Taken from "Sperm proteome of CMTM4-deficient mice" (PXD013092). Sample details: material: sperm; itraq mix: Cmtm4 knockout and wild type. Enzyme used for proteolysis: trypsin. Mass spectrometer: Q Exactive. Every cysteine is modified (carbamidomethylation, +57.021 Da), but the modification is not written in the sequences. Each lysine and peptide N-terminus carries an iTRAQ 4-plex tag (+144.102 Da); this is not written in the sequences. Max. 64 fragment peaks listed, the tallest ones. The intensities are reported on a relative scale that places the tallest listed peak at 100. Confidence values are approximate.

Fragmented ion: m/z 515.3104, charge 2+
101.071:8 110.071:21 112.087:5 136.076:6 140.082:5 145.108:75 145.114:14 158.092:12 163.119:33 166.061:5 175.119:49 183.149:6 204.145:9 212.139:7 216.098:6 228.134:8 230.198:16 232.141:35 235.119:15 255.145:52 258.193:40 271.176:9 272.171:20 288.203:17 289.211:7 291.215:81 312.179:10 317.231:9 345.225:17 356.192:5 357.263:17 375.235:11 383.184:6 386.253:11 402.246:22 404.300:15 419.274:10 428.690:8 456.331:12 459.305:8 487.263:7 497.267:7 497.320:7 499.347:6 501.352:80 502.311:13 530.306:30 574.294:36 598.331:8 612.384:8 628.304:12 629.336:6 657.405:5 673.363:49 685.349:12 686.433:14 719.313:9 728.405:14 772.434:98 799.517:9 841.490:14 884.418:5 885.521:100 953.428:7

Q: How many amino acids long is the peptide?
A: The peptide is 8 residues long.

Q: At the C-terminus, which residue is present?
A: R, that is, arginine.

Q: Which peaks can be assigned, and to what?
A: 175.119 (y1); 272.171 (y2); 487.263 (y4); 574.294 (y5); 673.363 (y6); 772.434 (y7); 258.193 (b1); 357.263 (b2); 456.331 (b3); 657.405 (b5); 158.092 (y1-NH3); 255.145 (y2-NH3); 356.192 (y3-NH3); 230.198 (a1); 112.087 (Imm-R-NH3); 145.108 (cleaved tag)

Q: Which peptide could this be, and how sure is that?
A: IVVSNTPR
Conf.: secure

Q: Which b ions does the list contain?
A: b1, b2, b3 and b5.